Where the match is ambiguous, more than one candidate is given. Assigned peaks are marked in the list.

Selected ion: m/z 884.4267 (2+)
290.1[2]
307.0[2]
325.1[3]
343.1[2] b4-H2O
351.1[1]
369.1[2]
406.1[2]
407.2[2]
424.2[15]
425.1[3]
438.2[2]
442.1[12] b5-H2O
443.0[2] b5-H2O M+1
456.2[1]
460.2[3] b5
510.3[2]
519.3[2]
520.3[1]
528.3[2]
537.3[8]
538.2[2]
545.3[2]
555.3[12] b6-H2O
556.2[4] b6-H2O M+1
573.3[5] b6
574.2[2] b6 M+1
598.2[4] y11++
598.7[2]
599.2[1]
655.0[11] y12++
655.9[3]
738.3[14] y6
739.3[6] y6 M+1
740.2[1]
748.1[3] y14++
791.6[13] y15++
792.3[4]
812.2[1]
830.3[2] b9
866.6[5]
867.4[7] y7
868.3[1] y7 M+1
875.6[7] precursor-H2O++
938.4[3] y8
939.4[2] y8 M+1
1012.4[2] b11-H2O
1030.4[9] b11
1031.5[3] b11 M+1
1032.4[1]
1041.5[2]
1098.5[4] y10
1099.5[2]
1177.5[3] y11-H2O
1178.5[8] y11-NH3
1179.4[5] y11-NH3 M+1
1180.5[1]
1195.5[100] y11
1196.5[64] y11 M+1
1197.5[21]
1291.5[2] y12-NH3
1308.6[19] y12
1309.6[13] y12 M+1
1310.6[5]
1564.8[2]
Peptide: SVSSVLPGCAEPWNHGK
Estimated probability: 0.99
Mods: none
Elemental formula: C77H118N22O24S
Intensity explained: 77%
Bond coverage: 8 of 16
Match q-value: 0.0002
Organism: Homo sapiens
Peptide ends: one end was not made by the enzyme
Order taken from the database: S1-V2, S4-V5, G8-C9, P12-K17

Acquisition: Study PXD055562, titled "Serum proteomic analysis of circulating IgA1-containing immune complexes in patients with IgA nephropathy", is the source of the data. Organism(s): Homo sapiens. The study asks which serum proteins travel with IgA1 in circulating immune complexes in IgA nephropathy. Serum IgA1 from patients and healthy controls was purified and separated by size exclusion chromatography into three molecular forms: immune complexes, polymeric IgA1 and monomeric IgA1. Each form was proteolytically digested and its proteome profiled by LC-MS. Recorded for this sample: material: blood serum; extract: monomeric IgA1 fraction. The proteins underwent trypsin digestion. The mass spectrometer used for acquisition was LTQ Orbitrap Velos. The fragment scans are low resolution (about ±0.5 m/z).